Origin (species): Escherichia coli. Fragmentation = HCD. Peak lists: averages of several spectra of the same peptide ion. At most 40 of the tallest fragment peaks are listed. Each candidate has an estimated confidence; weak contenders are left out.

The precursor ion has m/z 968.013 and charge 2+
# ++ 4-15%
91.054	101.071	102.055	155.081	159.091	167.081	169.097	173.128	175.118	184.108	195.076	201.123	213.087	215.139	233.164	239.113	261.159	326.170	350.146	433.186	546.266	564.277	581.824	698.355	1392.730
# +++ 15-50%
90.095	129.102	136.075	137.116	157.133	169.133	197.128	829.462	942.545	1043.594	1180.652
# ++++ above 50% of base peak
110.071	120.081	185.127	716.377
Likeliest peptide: AIFPNPDHTLLPGMFVR[Label:13C(6)15N(4)]
P(correct): 0.90
Modifications: a heavy SILAC label on R17; Chemical formula: C84[13C]6H137N19[15N]4O22S; Matched intensity: 67%; Bond coverage: 7 of 16; Organism: Escherichia coli; Residues whose order the peaks leave open: A1-I2, F3-N5, P6-D7, P12-R17
Assigned peaks: 110.071 (imm. H); 120.081 (imm. F); 155.081 (int(PG)); 157.133 (a2); 185.127 (b2); 197.128 (int(TL-H2O)); 213.087 (int(PD)); 215.139 (int(TL)); 233.164 (int(IF-CO)); 239.113 (int(HT)); 261.159 (int(IF)); 350.146 (int(PDH)); 433.186 (int(PGMF)); 564.277 (int(PDHTL)); 581.824 (y10-H2O++); 716.377 (y6); 829.462 (y7); 942.545 (y8); 1043.594 (y9); 1180.652 (y10); 1392.730 (y12)